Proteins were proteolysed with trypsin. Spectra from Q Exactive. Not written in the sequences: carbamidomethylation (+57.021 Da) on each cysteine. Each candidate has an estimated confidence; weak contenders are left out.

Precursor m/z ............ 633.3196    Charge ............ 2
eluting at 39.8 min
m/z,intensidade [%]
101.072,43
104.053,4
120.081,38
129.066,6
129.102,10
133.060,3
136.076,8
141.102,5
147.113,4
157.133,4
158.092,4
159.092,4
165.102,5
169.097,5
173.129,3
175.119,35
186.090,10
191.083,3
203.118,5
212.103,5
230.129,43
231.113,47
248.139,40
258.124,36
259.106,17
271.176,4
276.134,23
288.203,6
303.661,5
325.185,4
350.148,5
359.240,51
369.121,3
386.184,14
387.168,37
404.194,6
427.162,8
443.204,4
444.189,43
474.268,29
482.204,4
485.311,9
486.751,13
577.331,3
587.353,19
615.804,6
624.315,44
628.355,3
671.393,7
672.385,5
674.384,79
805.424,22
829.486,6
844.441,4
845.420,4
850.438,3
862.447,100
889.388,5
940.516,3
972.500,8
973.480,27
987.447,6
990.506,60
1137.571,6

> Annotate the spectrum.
{"y1 +R": 175.119, "y2 +L": 288.203, "y3 +A": 359.240, "y4 +D": 474.268, "y5 +I": 587.353, "y6 +S": 674.384, "y7 +M": 805.424, "y8 +G": 862.447, "y9 +Q": 990.506, "y10 +F": 1137.571, "b2 +QF": 276.134, "b3 +Q": 404.194, "y1-NH3": 158.092, "y2-NH3": 271.176, "y8-H2O": 844.441, "y8-NH3": 845.420, "y9-H2O": 972.500, "y9-NH3": 973.480, "y9-H2O²⁺": 486.751, "b2-H2O": 258.124, "b2-NH3": 259.106, "b3-H2O": 386.184, "b3-NH3": 387.168, "b4-H2O": 443.204, "b4-NH3": 444.189, "b8-H2O": 889.388, "a1": 101.072, "a2": 248.139, "precursor-H2O²⁺": 624.315, "immonium M": 104.053, "immonium F": 120.081}

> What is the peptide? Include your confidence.
QFQGMSIDALR
Confidence in the match: confident, 99%

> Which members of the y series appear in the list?
y1, y2, y3, y4, y5, y6, y7, y8, y9 and y10.

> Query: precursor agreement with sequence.
m/z calculated: 633.3190. Resulting error: +1.0 ppm.